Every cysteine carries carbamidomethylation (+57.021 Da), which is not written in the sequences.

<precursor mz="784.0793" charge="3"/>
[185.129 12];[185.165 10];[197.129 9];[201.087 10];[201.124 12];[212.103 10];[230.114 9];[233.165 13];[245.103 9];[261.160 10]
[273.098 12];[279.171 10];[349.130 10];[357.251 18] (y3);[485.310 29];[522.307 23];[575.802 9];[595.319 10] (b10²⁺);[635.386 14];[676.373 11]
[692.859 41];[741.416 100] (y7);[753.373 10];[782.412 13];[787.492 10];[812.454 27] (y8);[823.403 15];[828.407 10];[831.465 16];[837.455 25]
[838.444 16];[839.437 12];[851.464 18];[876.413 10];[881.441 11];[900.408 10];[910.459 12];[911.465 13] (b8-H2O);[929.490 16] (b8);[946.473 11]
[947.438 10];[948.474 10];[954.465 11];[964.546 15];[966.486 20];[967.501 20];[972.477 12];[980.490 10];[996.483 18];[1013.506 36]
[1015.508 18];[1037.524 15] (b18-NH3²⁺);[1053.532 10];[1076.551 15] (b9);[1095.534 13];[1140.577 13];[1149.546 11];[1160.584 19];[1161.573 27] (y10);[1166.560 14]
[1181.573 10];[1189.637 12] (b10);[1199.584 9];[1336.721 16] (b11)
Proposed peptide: ESKKEDLVFIFW(+15.99)APESAPLK
How sure: possible, 40%
Neutral mass: 2349.216 Da

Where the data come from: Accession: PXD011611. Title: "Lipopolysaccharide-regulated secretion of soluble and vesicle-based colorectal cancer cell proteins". Source species: Homo sapiens. Six colorectal cancer cell lines were exposed to lipopolysaccharide or left untreated to mimic perioperative bacterial product exposure. Their secretomes were split into soluble and extracellular vesicle fractions and profiled by label-free proteomics. Experimental condition: health: colorectal cancer. The proteins underwent trypsin digestion. Fragmentation by HCD; spectra measured on Q Exactive.